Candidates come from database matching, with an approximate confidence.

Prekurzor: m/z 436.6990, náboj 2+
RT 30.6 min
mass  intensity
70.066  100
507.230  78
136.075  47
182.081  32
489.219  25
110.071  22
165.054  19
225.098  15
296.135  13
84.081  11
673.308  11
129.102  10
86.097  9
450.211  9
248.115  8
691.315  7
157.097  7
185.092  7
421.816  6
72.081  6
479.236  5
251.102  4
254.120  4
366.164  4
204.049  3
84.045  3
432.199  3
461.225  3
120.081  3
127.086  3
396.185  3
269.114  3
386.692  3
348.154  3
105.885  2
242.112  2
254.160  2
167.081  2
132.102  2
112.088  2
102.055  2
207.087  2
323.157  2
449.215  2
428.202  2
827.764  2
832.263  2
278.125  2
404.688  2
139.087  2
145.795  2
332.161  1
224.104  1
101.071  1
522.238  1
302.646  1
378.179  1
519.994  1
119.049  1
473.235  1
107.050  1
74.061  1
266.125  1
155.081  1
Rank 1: HSAPGGPSY
How sure: very strong
Modified residues: none
Monoisotopic mass: 871.3824 Da
Precursor mass error: +1.2 ppm
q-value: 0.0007
Protein: Anaphase-promoting complex subunit 1 (ANAPC1, Q9H1A4)
Species: Homo sapiens
Neutral mass: 871.383 Da
Stretches of unproven order: H1-S2, P4-G5
Labelled peaks:
ion	m/z
y1	182.081
y2	269.114
y3	366.164
b2	225.098
b3	296.135
b5	450.211
b6	507.230
b6^2	254.120
b7^2	302.646
b8	691.315
y2-H2O	251.102
y3-H2O	348.154
b2-H2O	207.087
b3-H2O	278.125
b5-H2O	432.199
b6-H2O	489.219
b8-H2O	673.308
a6	479.236
internal-PG-CO	127.086
internal-PG	155.081
internal-PS-CO	157.097
internal-PS-H2O	167.081
internal-PS	185.092
internal-GPS-H2O	224.104
internal-GPS	242.112
internal-PGGPS	396.185
P immonium	70.066
H immonium	110.071
Y immonium	136.075

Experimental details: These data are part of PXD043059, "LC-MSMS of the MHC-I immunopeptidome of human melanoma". Source organism: Homo sapiens. Experimental condition: extract: MHC class I immunoprecipitated peptides. Was there a digestion step? No, the peptides were measured without protease treatment. What were the spectra measured on? orbitrap.